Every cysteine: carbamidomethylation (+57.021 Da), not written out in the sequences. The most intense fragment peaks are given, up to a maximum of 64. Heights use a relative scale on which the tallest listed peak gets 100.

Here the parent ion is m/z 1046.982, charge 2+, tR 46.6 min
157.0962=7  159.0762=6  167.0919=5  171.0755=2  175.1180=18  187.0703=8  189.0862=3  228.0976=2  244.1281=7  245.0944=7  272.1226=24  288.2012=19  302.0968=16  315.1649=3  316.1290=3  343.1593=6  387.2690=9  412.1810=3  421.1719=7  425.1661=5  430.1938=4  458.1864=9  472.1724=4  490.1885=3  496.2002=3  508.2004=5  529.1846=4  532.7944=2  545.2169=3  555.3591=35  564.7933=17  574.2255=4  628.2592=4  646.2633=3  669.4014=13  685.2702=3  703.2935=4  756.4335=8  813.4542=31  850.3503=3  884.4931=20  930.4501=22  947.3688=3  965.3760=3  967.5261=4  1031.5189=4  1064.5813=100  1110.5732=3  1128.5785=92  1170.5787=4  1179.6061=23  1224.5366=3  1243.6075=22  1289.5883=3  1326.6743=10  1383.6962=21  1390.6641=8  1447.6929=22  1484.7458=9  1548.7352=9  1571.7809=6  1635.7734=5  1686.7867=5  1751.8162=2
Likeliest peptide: GVDADSTGFDPM[+15.9949]AGSNPAVIR
Reliability: very high
Elemental formula: C87H137N25O33S; Calculated monoisotopic mass: 2091.9531 Da; Explained intensity: 89%; Cleavages seen: 18 of 20; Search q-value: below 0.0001; Measured neutral mass: 2091.949 Da; Residues whose order the peaks leave open: G1-V2, P17-A18
Annotation: 175.1180 = y(1), 288.2012 = y(2), 387.2690 = y(3), 555.3591 = y(5), 669.4014 = y(6), 756.4335 = y(7), 813.4542 = y(8), 884.4931 = y(9), 1031.5189 = y(10), 1128.5785 = y(11), 564.7933 = y(11) 2+, 1243.6075 = y(12), 1390.6641 = y(13), 1447.6929 = y(14), 1548.7352 = y(15), 1635.7734 = y(16), 157.0962 = b(2), 272.1226 = b(3), 343.1593 = b(4), 458.1864 = b(5), 545.2169 = b(6), 646.2633 = b(7), 850.3503 = b(9), 965.3760 = b(10), 967.5261 = y(10)-CH4SO, 1064.5813 = y(11)-CH4SO, 1110.5732 = y(11)-H2O, 532.7944 = y(11)-CH4SO 2+, 1179.6061 = y(12)-CH4SO, 1326.6743 = y(13)-CH4SO, 1383.6962 = y(14)-CH4SO, 1484.7458 = y(15)-CH4SO, 1571.7809 = y(16)-CH4SO, 628.2592 = b(7)-H2O, 685.2702 = b(8)-H2O, 947.3688 = b(10)-H2O, 244.1281 = a(3), 315.1649 = a(4), 430.1938 = a(5), 159.0762 = internal TG, 171.0755 = internal ST-H2O, 187.0703 = internal DA, 189.0862 = internal ST, 245.0944 = internal PM[+15.9949], 302.0968 = internal DAD, 316.1290 = internal PM[+15.9949]A, 421.1719 = internal TGFD, 574.2255 = internal PM[+15.9949]AGSN

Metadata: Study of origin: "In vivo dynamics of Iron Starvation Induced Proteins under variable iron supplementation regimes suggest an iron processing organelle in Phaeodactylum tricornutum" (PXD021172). Organism: Phaeodactylum tricornutum. Protein digestion was performed with trypsin. Which instrument? Q Exactive Plus.